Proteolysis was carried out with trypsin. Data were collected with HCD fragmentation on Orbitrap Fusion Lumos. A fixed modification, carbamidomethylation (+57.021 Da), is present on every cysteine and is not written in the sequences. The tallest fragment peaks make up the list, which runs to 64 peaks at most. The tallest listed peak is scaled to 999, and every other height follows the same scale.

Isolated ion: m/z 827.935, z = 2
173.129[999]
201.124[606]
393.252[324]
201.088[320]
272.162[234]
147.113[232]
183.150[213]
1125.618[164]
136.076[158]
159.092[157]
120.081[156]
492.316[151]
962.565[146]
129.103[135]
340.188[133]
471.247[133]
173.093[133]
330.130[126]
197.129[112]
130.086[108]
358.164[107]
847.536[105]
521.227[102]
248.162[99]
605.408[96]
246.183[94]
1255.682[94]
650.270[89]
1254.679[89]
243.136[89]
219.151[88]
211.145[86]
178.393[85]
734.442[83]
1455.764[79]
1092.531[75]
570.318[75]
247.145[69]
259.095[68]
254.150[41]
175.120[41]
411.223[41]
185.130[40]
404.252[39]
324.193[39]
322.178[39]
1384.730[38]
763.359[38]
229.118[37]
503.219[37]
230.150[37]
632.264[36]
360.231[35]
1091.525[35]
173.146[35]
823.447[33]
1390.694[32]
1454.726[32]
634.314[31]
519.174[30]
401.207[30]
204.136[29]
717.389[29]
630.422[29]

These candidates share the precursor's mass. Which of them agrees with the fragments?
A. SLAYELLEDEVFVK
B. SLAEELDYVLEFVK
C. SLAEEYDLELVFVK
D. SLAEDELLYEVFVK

C

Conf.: near certain
Annotated peaks:
m/z 120.081: immonium F
m/z 129.103: y1-H2O+
m/z 130.086: y1-NH3+
m/z 136.076: immonium Y
m/z 147.113: y1+
m/z 173.093: int(AE-CO)
m/z 173.129: a2+
m/z 185.130: int(LA)
m/z 201.088: int(AE)
m/z 201.124: b2+
m/z 219.151: int(VF-CO)
m/z 229.118: int(DL)
m/z 243.136: int(LE)
m/z 246.183: y2+
m/z 247.145: int(VF)
m/z 254.150: b3-H2O+
m/z 259.095: int(EE)
m/z 272.162: b3+
m/z 330.130: int(AEE)
m/z 358.164: int(DLE)
m/z 360.231: int(LVF)
m/z 393.252: y3+
m/z 401.207: b4+
m/z 471.247: int(DLEL)
m/z 492.316: y4+
m/z 521.227: int(EYDL)
m/z 605.408: y5+
m/z 734.442: y6+
m/z 847.536: y7+
m/z 962.565: y8+
m/z 1125.618: y9+
m/z 1254.679: y10+
m/z 1255.682: y10+ iso1
m/z 1454.726: y12+